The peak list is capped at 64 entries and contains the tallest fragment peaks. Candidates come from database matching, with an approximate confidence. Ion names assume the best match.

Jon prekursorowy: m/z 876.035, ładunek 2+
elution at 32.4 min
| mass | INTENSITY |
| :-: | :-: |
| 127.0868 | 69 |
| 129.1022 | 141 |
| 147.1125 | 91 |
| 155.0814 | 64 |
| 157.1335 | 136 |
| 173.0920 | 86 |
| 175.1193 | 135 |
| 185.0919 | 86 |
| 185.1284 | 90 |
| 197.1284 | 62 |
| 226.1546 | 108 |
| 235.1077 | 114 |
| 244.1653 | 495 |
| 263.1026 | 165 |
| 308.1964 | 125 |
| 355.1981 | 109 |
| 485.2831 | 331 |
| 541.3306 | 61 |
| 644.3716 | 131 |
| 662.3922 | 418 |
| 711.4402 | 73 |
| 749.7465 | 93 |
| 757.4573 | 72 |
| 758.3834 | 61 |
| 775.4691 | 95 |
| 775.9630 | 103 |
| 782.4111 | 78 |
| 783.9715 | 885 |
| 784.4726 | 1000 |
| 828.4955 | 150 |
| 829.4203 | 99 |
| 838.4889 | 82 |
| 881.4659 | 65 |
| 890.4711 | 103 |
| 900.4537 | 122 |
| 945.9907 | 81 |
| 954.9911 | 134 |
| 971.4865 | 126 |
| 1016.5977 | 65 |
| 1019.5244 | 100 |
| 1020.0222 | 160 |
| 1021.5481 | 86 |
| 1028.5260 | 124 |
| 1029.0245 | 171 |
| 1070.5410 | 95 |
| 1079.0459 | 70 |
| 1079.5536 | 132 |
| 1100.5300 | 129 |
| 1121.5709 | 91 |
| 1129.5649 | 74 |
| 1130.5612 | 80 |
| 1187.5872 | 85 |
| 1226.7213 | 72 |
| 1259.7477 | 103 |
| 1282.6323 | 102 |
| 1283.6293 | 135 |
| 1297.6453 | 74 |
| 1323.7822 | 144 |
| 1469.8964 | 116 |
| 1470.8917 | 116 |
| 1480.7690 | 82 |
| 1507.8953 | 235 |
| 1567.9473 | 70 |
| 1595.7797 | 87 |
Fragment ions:
y1 +K 147.1125
y2 +P 244.1653
y6 711.4402
y11 1259.7477
y13 +PL 1469.8964
y14^2+ +P 783.9715
b2 +AL 185.1284
b14 1507.8953
y1-H2O 129.1022
y2-H2O 226.1546
y3-H2O 355.1981
a2 157.1335
internal-LPP 308.1964
y14^2+ isotope 784.4726
y13 isotope 1470.8917
Shortlist:
1) ALPPLPRPPTPKLEPK: 90%
Molecular formula: C83H139N21O20
Monoisotopic mass: 1750.0505 Da
Protein's organism: Homo sapiens

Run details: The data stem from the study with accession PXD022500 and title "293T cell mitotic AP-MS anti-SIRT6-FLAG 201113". The sample was obtained from Homo sapiens. Experimental condition: strain: HEK293T; material: cells; treatment: paclitaxel (mitotic arrest); time: mitosis; medium: DMEM with 10% fetal bovine serum; extract: anti-FLAG immunoprecipitation, in-gel digest. Proteins were digested with trypsin. Acquisition: HCD on Q Exactive HF.